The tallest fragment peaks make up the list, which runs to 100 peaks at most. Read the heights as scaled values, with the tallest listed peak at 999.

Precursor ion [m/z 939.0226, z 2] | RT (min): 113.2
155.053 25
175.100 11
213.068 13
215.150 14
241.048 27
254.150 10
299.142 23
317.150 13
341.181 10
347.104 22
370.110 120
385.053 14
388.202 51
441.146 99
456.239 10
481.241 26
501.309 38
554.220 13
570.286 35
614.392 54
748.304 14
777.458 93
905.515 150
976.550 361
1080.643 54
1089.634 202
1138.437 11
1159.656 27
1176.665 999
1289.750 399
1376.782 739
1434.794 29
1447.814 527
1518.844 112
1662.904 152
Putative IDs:
#1 ITGSAASISLAQYLINVR (very strong)
Mods: none
Molecular formula: C83H141N23O26
Calculated mass: 1876.0418 Da
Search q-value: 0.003
Protein: Poly(rC)-binding protein 2 (PCBP2, Q15366)
Residues: 337-354
Species: Homo sapiens
Cleavage: one end was not made by the enzyme
Order not fixed by the main ion series: I1-T2, G3-S4, I15-R18
Explained peaks: 254.150 [b3-H2O], 341.181 [b4-H2O], 501.309 [y4], 570.286 [b7-H2O], 614.392 [y5], 777.458 [y6], 905.515 [y7], 976.550 [y8], 1089.634 [y9], 1176.665 [y10], 1289.750 [y11], 1376.782 [y12], 1447.814 [y13], 1518.844 [y14], 1662.904 [y16]

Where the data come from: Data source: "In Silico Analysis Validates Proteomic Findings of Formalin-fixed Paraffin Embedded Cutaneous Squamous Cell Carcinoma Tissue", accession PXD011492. The sample comes from Homo sapiens. Sample conditions: material: skin tissue, formalin-fixed paraffin-embedded, laser-capture microdissected; clinical group: cutaneous squamous cell carcinoma tumor. Cleavage enzyme: trypsin. Acquisition was done on LTQ Orbitrap.